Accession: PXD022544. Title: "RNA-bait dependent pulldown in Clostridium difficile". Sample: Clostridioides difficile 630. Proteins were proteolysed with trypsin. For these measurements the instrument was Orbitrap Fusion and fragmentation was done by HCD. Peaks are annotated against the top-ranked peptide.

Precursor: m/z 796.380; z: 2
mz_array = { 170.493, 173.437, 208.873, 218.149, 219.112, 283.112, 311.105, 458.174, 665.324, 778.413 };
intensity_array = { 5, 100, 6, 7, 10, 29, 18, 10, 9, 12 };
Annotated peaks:
mz,ion
218.149,y2
665.324,y6
778.413,y7
311.105,b2
458.174,b3
283.112,a2
219.112,int(FA)
Suggested sequence: M(+15.99)YFENIIGQDFAK, 90%
Modified residues: oxidation on M1; Explained intensity: 46%; Bonds covered: 5 of 12; Organism: Clostridioides difficile; Neutral mass: 1590.745 Da; Order taken from the database: M1-Y2, E4-I6, G8-F11, A12-K13